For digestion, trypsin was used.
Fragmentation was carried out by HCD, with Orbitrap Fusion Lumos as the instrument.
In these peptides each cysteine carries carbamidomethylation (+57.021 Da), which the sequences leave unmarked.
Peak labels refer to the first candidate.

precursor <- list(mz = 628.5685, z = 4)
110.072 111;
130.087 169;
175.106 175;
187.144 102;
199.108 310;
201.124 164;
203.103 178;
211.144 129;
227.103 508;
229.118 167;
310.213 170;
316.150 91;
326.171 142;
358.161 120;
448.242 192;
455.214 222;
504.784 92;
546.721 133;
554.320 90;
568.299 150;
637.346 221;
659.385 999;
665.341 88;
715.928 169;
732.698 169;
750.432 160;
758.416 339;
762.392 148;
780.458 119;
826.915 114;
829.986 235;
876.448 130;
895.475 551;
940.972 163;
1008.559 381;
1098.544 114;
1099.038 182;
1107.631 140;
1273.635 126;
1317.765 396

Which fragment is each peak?
imm(H) 110.072
a2+ 175.106
b2+ 203.103
int. ISD 316.150
int. DIE 358.161
y4+ 637.346
y16+++ 665.341
y18+++ 732.698
y5+ 750.432
y12++ 762.392
y13++ 826.915
y14++ 876.448
y15++ 940.972
y18++ 1098.544
y18++ M+1 1099.038
y10+ 1273.635

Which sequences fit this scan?
TTISDIEVEHIEEAGHLWYIR
Chance of being right: 99%
Could also be: nothing close

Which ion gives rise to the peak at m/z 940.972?
Peak m/z 940.972 -> y15++: the last 15 residues (EVEHIEEAGHLWYIR), charge 2+.

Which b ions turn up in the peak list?
b2.

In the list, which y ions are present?
y4, y5, y10, y12, y13, y14, y15, y16 and y18.